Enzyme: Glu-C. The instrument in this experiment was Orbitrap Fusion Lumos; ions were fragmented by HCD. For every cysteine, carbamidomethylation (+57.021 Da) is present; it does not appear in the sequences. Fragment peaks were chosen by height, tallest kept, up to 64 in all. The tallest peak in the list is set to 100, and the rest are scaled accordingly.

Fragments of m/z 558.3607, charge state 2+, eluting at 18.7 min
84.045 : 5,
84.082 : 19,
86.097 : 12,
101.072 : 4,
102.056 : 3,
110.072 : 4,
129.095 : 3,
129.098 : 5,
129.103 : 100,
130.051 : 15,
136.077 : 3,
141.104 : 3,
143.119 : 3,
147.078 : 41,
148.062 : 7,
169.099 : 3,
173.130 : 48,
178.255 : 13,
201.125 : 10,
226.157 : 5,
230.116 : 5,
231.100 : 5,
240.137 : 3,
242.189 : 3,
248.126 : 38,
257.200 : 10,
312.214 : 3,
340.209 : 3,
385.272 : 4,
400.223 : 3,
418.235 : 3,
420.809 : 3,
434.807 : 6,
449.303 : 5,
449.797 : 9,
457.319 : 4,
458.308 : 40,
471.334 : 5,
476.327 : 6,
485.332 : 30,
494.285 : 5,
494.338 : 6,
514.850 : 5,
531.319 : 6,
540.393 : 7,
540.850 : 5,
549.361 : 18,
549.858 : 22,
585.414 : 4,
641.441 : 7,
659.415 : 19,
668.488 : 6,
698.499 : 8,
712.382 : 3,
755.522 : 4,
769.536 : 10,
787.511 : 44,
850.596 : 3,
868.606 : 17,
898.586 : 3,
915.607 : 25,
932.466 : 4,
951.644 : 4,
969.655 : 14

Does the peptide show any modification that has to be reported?
No, nothing to report.

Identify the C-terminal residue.
Q (glutamine).

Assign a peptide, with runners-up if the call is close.
SLKKKLGLTQ
Certainty: firm, 99%

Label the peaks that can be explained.
y1 147.078
y2 248.126
y4 418.235
y5 531.319
y6 659.415
y7 787.511
y8 915.607
y8++ 458.308
y9++ 514.850
b2 201.125
b4 457.319
b5 585.414
b6 698.499
b7 755.522
b8 868.606
b8++ 434.807
b9 969.655
b9++ 485.332
y1-NH3 130.051
y2-H2O 230.116
y2-NH3 231.100
y4-H2O 400.223
y8-NH3 898.586
y8-H2O++ 449.303
y8-NH3++ 449.797
b8-H2O 850.596
b9-H2O 951.644
b9-H2O++ 476.327
a2 173.130
prec-H2O++ 549.361
prec-NH3++ 549.858
int LK 242.189
int KK 257.200
imm Q-NH3 84.045
imm K-NH3 84.082
imm L/I 86.097
imm Q 101.072

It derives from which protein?
Solute carrier family 25 member 3 (SLC25A3, Q00325), residues 353 to 362.

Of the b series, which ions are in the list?
b2, b4, b5, b6, b7, b8 and b9.

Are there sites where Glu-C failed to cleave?
Missed cleavages: none.

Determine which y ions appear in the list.
y1, y2, y4, y5, y6, y7, y8 and y9.